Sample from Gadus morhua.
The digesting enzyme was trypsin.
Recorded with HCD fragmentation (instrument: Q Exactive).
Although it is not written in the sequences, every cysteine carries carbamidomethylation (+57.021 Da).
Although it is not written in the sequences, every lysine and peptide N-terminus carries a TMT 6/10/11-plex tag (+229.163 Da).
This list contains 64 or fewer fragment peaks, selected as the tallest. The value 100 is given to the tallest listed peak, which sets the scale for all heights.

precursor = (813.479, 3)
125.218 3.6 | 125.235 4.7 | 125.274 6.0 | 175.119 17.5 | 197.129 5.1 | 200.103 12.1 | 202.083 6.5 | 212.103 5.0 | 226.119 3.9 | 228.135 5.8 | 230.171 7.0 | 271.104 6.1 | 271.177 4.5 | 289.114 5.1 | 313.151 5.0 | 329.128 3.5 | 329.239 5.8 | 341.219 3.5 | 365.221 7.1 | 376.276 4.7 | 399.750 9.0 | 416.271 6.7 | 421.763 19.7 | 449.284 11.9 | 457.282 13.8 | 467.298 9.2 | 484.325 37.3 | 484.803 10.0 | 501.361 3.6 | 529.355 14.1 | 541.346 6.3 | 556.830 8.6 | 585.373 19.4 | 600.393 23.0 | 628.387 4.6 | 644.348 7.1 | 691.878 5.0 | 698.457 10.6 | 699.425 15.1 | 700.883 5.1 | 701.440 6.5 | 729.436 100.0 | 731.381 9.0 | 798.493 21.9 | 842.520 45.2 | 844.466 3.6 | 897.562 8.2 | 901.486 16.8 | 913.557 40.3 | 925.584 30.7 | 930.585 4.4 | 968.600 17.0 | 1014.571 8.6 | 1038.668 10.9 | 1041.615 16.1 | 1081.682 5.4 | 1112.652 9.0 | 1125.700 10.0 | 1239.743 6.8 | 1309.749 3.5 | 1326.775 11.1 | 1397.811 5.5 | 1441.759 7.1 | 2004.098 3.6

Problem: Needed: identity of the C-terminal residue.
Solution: The residue is arginine (R).

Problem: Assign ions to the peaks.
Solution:
175.119: y1 +R
484.325: y4 +PVL
585.373: y5 +T
698.457: y6 +L
925.584: y8 +IN
1038.668: y9 +L
1125.700: y10 +S
1239.743: y11 +N
1326.775: y12 +S
1397.811: y13 +A
329.239: b1 +V
416.271: b2 +S
529.355: b3 +I
600.393: b4 +A
729.436: b5 +E
842.520: b6 +L
913.557: b7 +A
1041.615: b8 +Q
1112.652: b9 +A
271.177: y2-NH3
467.298: y4-NH3
341.219: y6-NH3^2
1309.749: y12-NH3
501.361: a3
701.440: a5
197.129: int PV
200.103: int AQ
202.083: int SN
228.135: int IN
271.104: int SNS-H2O
289.114: int SNS
230.171: cleaved tag

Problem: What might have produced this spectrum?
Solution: VSIAELAQASNSLINLTPVLR [almost certain]

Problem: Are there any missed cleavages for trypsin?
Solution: Zero missed sites.

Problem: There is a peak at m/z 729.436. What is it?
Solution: At m/z 729.436: b5, corresponding to the first 5 residues (VSIAE), charge 1+.